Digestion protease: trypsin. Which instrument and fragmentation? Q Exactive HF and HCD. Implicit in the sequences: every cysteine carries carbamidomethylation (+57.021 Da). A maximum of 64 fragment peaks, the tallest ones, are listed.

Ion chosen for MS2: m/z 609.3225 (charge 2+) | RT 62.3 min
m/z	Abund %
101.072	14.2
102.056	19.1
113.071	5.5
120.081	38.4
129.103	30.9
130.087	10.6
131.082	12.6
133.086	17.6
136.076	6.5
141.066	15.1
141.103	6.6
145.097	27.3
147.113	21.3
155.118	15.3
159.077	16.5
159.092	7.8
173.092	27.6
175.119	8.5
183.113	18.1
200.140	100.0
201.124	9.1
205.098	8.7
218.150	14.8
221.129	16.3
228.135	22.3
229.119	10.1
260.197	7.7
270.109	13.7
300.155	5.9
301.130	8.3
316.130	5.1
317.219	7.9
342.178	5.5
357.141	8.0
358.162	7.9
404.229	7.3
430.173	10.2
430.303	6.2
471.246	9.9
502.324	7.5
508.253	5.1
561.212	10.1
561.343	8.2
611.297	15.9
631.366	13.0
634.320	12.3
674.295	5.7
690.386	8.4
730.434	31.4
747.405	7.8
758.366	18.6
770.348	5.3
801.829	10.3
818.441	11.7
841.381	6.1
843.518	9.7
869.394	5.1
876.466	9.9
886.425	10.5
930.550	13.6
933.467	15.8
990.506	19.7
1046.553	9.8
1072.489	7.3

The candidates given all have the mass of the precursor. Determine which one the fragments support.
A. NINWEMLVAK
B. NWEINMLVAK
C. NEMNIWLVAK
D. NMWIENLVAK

Answer A: NINWEMLVAK. Matched b and y ions: 10 for A, 7 for B, 5 for C and 5 for D.

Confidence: very high, 99%
Annotation: 147.11 is y1, 218.15 is y2, 317.22 is y3, 430.30 is y4, 561.34 is y5, 690.39 is y6, 876.47 is y7, 990.51 is y8, 228.14 is b2, 342.18 is b3, 129.10 is y1-H2O, 130.09 is y1-NH3, 201.12 is y2-NH3, 200.14 is a2, 430.17 is NWE internal, 561.21 is NWEM internal, 102.06 is Imm-E, 159.09 is Imm-W